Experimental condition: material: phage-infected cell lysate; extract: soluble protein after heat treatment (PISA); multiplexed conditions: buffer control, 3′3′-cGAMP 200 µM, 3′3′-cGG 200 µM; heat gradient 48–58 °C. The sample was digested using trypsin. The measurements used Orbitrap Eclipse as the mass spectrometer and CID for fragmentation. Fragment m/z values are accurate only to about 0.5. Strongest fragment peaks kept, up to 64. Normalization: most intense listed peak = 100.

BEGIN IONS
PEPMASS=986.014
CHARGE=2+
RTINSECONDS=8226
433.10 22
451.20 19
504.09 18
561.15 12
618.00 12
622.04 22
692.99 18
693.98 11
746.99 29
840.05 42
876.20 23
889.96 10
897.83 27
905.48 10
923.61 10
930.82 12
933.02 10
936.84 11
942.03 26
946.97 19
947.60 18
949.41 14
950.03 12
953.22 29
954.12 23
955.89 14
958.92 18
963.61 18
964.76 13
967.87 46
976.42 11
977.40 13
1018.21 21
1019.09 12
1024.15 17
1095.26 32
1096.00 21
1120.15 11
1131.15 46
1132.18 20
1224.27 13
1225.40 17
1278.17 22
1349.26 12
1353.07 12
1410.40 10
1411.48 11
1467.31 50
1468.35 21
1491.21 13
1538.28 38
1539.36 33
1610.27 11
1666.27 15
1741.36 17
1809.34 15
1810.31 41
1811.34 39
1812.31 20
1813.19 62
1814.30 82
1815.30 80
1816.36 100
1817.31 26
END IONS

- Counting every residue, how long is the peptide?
  It contains 17 residues.

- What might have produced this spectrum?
  (tmtpro)-GAAGGEEAALFAGNLYR
Assignment confidence: 0.99

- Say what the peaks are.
  b2 at 433.10; y3 at 451.20; b3 at 504.09; b4 at 561.15; b5 at 618.00; y5 at 622.04; y6 at 692.99; y6 M+1 at 693.98; b6 at 746.99; y7 at 840.05; b7 at 876.20; y8 at 953.22; b9 at 1018.21; b9 M+1 at 1019.09; y9 at 1024.15; y10 at 1095.26; b10 at 1131.15; b10 M+1 at 1132.18; y11 at 1224.27; b11 at 1278.17; b12 at 1349.26; y13 at 1410.40; y13 M+1 at 1411.48; y14 at 1467.31; y14 M+1 at 1468.35; y15 at 1538.28; y15 M+1 at 1539.36

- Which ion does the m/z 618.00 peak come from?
  The ion b5 accounts for m/z 618.00: the first 5 residues (GAAGG), charge 1+.

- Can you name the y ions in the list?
  y3, y5, y6, y7, y8, y9, y10, y11, y13, y14 and y15.

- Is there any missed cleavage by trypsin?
  Count: 0.